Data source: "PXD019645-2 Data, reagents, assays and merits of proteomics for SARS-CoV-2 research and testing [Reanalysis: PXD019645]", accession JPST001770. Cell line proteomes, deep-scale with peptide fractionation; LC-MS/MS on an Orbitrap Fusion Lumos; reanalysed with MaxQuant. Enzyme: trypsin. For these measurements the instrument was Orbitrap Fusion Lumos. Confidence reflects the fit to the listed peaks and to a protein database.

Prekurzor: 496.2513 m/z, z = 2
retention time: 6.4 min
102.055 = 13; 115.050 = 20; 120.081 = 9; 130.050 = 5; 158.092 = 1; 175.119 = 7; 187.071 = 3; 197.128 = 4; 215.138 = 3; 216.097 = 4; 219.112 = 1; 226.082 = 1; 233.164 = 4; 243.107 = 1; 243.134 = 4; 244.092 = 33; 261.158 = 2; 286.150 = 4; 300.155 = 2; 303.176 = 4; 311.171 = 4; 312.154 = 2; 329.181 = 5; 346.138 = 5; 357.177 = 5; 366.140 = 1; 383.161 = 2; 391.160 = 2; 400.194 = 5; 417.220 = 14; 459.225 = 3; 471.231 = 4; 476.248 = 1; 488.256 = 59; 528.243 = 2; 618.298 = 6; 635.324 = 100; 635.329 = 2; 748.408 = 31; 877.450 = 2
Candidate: GGELFANQR
Confidence: 99%
Mods: none
Monoisotopic mass: 990.4883 Da
Precursor mass error: -0.2 ppm
Matched intensity: 92%
Cleavages seen: 7 of 8
Order not shown by the fragments: none
Ion assignments:
102.055 → immonium E
115.050 → b2
120.081 → immonium F
158.092 → y1-NH3
175.119 → y1
187.071 → internal GE
215.138 → internal EL-CO
216.097 → a3
219.112 → internal FA
226.082 → b3-H2O
233.164 → internal LF-CO
243.107 → internal NQ
243.134 → internal EL
244.092 → b3
261.158 → internal LF
286.150 → y2-NH3
300.155 → internal GEL
303.176 → y2
329.181 → a4
357.177 → b4
400.194 → y3-NH3
417.220 → y3
459.225 → y8-NH3^2
471.231 → y4-NH3
488.256 → y4
618.298 → y5-NH3
635.324 → y5
748.408 → y6
877.450 → y7